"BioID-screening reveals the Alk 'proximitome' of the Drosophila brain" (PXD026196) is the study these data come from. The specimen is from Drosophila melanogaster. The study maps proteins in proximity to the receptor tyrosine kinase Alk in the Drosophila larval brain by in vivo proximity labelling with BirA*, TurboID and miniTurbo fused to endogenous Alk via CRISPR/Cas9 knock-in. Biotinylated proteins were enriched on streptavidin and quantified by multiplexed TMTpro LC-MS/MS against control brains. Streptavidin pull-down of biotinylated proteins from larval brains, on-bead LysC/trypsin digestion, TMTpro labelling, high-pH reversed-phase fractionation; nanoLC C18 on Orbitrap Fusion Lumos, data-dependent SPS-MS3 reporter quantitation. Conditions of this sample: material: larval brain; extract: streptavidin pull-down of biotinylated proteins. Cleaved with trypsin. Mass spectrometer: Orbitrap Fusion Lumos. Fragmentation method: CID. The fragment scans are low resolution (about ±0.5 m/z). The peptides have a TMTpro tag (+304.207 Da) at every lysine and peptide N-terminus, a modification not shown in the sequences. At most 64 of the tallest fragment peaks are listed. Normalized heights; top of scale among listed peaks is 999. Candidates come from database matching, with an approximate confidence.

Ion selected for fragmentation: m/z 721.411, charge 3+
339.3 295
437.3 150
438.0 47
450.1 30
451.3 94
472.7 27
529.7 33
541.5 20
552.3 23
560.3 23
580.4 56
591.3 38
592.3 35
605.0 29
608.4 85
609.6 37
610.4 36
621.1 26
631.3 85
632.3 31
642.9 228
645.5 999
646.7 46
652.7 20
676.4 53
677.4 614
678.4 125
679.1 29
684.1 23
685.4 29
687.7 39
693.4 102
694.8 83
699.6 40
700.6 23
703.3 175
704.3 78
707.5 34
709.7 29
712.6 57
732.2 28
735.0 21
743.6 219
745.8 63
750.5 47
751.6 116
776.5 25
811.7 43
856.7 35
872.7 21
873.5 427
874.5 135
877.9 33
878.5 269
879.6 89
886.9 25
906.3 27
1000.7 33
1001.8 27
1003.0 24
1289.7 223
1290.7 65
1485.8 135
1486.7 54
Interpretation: GQFLQPENAPVPEK
How sure: high, 99%
Lower-ranked matches: none
Elemental formula: C86[13C]14H158N20[15N]4O28
Calculated mass: 2161.2028 Da
Cleavages seen: 7 of 13
Organism: Drosophila melanogaster
Precursor neutral mass: 2161.211 Da
Order not fixed by the main ion series: G1-L4, P6-A9
Marked peaks:
339.3 295 y(3)(2+)
437.3 150 y(5)(2+)
438.0 47 ?
450.1 30 ?
451.3 94 y(1)
472.7 27 ?
529.7 33 ?
541.5 20 ?
552.3 23 ?
560.3 23 ?
580.4 56 y(2)
591.3 38 ?
592.3 35 ?
605.0 29 ?
608.4 85 ?
609.6 37 ?
610.4 36 ?
621.1 26 ?
631.3 85 ?
632.3 31 ?
642.9 228 y(9)(2+)
645.5 999 b(9)(2+)
646.7 46 ?
652.7 20 ?
676.4 53 ?
677.4 614 y(3)
678.4 125 y(3) iso1
679.1 29 ?
684.1 23 ?
685.4 29 ?
687.7 39 ?
693.4 102 ?
694.8 83 ?
699.6 40 ?
700.6 23 ?
703.3 175 ?
704.3 78 ?
707.5 34 ?
709.7 29 ?
712.6 57 ?
732.2 28 ?
735.0 21 ?
743.6 219 b(11)(2+)
745.8 63 ?
750.5 47 b(4)
751.6 116 ?
776.5 25 y(4)
811.7 43 ?
856.7 35 ?
872.7 21 ?
873.5 427 y(5)
874.5 135 y(5) iso1
877.9 33 ?
878.5 269 b(5)
879.6 89 b(5) iso1
886.9 25 ?
906.3 27 ?
1000.7 33 ?
1001.8 27 ?
1003.0 24 ?
1289.7 223 b(9)
1290.7 65 b(9) iso1
1485.8 135 b(11)
1486.7 54 b(11) iso1